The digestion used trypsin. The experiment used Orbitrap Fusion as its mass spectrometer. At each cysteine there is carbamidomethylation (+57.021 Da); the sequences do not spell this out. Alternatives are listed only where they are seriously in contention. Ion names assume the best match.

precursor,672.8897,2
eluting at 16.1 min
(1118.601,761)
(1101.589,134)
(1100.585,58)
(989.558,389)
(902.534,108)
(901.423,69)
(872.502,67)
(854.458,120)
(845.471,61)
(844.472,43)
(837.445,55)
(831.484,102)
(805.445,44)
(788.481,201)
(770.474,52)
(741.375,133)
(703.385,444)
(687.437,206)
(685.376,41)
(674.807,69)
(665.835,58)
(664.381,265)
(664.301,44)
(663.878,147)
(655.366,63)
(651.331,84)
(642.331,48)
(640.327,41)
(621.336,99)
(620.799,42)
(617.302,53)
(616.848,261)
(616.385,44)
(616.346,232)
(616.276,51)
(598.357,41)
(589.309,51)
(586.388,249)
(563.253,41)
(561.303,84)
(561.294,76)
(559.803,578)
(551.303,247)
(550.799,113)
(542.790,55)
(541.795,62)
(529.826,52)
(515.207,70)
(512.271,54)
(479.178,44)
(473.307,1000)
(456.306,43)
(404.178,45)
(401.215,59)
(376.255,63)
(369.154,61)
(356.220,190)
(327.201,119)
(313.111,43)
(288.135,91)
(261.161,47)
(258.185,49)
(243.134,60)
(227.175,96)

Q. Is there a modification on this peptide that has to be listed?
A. No modification to report.

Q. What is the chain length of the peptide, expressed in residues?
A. 12 residues.

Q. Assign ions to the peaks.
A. y3 +TKK (376.255) | y4 +P (473.307) | y5 +I (586.388) | y6 +T (687.437) | y7 +T (788.481) | y8 +N (902.534) | y9 +S (989.558) | y10 +E (1118.601) | y10(2+) (559.803) | y11(2+) +I (616.346) | b2 +LI (227.175) | b3 +E (356.220) | y7-18 (770.474) | y10-18 (1100.585) | y10-17 (1101.589) | y10-18(2+) (550.799) | b6-18 (640.327) | b7-18 (741.375) | b8-18 (854.458) | precursor-18(2+) (663.878) | precursor-17(2+) (664.381) | IE internal (243.134) | PTK internal (327.201) | SNTT internal (404.178) | y11(2+) M+1 (616.848)

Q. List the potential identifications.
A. LIESNTTIPTKK
Assignment confidence: 0.99

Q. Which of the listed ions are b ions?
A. b2 and b3.

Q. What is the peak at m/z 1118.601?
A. The m/z 1118.601 peak is y10, meaning the last 10 residues (ESNTTIPTKK), charge 1+.

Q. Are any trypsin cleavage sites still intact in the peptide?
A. The missed-cleavage count is 1, with no cut after K11.